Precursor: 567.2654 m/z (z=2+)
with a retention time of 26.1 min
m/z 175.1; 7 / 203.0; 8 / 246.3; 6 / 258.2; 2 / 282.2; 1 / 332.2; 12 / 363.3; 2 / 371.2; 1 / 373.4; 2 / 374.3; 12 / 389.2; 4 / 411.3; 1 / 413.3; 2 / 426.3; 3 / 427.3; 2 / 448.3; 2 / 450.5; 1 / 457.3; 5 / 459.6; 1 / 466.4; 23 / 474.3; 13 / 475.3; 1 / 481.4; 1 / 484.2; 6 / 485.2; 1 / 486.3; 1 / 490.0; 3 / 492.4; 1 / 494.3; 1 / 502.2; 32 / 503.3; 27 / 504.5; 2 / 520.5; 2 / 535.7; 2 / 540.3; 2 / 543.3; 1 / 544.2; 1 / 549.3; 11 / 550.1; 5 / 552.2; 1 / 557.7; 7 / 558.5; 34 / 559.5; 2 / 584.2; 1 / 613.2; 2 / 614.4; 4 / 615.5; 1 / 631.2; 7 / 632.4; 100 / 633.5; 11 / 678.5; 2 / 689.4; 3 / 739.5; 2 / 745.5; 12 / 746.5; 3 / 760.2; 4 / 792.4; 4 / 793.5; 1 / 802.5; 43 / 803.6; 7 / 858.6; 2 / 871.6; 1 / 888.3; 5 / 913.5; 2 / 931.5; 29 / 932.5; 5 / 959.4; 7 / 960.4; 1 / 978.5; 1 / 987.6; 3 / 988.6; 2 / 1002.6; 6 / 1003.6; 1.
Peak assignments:
203.0	b2
246.3	y2
332.2	b3
374.3	y3
389.2	b4
466.4	y8++
474.3	a5
502.2	y9++ or b5
503.3	y4
504.5	y4 iso1
558.5	precursor-H2O++
614.4	y5-H2O
615.5	y5-H2O iso1
631.2	b6
632.4	y5
633.5	y5 iso1
745.5	y6
746.5	y6 iso1
760.2	b7
802.5	y7
803.6	y7 iso1
888.3	b8
931.5	y8
932.5	y8 iso1
959.4	b9
960.4	b9 iso1
1002.6	y9
1003.6	y9 iso1
Interpretation: MAEGIEEQAR
P(correct): 0.99
PTMs: none
Monoisotopic mass: 1132.5183 Da
Mass error: -1.8 ppm
Backbone bonds with an ion: 9 of 9
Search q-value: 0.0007
Measured neutral mass: 1132.516 Da
Order not shown by the fragments: none

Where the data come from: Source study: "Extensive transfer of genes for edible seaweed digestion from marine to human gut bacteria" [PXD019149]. The sample analysed here came from Bacteroides thetaiotaomicron. Cells harvested in mid-exponential phase; soluble proteome by sonication, then SDS-PAGE with 10 gel slices and trypsin digestion; nano-UPLC C18 reversed-phase on LTQ-Orbitrap. The sample: strain: 3731. Proteins were proteolysed with trypsin. Data were collected with CID fragmentation on LTQ Orbitrap Classic. Fragments were measured at unit resolution, so match them within 0.5 m/z.